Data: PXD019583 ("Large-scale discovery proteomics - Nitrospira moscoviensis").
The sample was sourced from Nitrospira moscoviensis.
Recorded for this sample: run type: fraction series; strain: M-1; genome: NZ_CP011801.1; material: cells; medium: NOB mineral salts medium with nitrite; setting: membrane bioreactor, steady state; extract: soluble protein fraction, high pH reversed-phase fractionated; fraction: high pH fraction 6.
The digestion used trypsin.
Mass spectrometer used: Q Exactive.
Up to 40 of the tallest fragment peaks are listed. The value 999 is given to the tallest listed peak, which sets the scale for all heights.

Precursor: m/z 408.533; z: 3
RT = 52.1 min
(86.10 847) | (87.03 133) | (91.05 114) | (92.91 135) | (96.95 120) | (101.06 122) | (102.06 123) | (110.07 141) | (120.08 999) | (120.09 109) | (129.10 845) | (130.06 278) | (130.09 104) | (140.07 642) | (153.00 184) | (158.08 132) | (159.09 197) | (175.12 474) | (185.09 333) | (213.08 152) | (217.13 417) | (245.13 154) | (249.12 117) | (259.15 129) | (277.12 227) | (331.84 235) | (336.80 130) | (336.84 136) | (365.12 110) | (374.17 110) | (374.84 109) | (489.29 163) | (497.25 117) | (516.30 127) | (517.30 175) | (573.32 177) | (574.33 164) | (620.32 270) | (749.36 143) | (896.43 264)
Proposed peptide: ETPFEMWKR
Est. probability: 99%
Formula: C56H82N14O15S | Intensity explained: 30% | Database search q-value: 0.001 | Taxon: Nitrospira moscoviensis | Order not fixed by the main ion series: E1-T2, W7-K8
Peak annotations:
(86.10 847) [?] | (87.03 133) [?] | (91.05 114) [?] | (92.91 135) [?] | (96.95 120) [?] | (101.06 122) [?] | (102.06 123) [a1] | (110.07 141) [?] | (120.08 999) [Imm-F] | (120.09 109) [?] | (129.10 845) [?] | (130.06 278) [?] | (130.09 104) [?] | (140.07 642) [?] | (153.00 184) [?] | (158.08 132) [?] | (159.09 197) [Imm-W] | (175.12 474) [y1] | (185.09 333) [?] | (213.08 152) [b2-H2O] | (217.13 417) [?] | (245.13 154) [?] | (249.12 117) [?] | (259.15 129) [?] | (277.12 227) [?] | (331.84 235) [?] | (336.80 130) [?] | (336.84 136) [?] | (365.12 110) [?] | (374.17 110) [?] | (374.84 109) [?] | (489.29 163) [y3] | (497.25 117) [y7 2+] | (516.30 127) [?] | (517.30 175) [?] | (573.32 177) [?] | (574.33 164) [?] | (620.32 270) [y4] | (749.36 143) [y5] | (896.43 264) [y6]